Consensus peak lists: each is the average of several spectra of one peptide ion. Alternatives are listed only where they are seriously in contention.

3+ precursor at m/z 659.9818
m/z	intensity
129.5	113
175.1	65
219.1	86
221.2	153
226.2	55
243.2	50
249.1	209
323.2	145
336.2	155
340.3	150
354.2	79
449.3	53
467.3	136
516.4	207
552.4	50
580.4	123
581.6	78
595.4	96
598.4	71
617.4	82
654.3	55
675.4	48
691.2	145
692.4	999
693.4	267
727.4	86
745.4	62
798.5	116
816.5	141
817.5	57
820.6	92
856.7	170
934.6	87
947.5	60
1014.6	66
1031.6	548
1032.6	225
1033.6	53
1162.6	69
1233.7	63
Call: EHSMIFAMPNKPGEFSR
Conf.: high, 99%
Alternatives: none
Mods: none; Chemical formula: C87H132N24O25S2; Monoisotopic mass: 1976.9237 Da; Protein: 15-cis-phytoene desaturase, chloroplastic/chromoplastic (PDS1, P49086); Location: 177-193; Taxon: Zea mays
Peak labels:
- 175.1: y1 +R
- 595.4: y5
- 692.4: y6 +P
- 820.6: y7 +K
- 934.6: y8 +N
- 1031.6: y9 +P
- 516.4: y9(2+)
- 1162.6: y10 +M
- 1233.7: y11 +A
- 617.4: y11(2+)
- 691.2: y12(2+) +F
- 856.7: y15(2+) +SMI
- 354.2: b3 +EHS
- 243.2: b4(2+) +M
- 598.4: b5 +I
- 745.4: b6 +F
- 816.5: b7 +A
- 947.5: b8 +M
- 675.4: y6-17
- 1014.6: y9-17
- 249.1: b2-18
- 336.2: b3-18
- 467.3: b4-18
- 727.4: b6-18
- 798.5: b7-18
- 654.3: precursor-18(3+)
- 693.4: y6 13C
- 817.5: b7 13C
- 1032.6: y9 13C

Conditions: The biological material was derived from Zea mays. Fragmentation was done with HCD. Fragments were measured at unit resolution, so match them within 0.5 m/z.